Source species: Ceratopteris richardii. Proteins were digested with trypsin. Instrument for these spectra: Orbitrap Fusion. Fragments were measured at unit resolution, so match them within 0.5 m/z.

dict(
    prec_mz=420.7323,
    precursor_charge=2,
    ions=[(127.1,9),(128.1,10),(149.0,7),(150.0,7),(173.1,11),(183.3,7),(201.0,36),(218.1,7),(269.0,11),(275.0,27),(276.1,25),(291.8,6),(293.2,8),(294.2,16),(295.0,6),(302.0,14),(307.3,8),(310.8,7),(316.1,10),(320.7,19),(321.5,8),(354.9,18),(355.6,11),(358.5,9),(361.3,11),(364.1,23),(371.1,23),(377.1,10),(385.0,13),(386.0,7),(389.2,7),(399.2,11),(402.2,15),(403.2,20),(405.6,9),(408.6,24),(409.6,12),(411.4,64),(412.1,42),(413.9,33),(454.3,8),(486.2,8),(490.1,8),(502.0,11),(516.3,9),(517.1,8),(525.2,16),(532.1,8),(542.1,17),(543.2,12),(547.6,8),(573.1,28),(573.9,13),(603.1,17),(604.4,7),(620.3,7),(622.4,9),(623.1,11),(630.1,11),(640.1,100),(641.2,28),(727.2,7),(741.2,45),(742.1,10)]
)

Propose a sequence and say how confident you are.
VTDAVHAK
Probability correct: 99%
Other contenders: none close

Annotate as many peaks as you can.
173.1 -> a2; 201.0 -> b2; 218.1 -> y2; 320.7 -> y6++; 371.1 -> y7++; 411.4 -> precursor-H2O++; 486.2 -> b5; 525.2 -> y5; 623.1 -> b6; 640.1 -> y6; 641.2 -> y6 isotope; 741.2 -> y7; 742.1 -> y7 isotope

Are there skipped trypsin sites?
It has none.

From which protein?
NADH:flavin oxidoreductase/NADH oxidase N-terminal domain-containing protein (KP509_34G043100, A0A8T2QKV0), residues 88 to 95.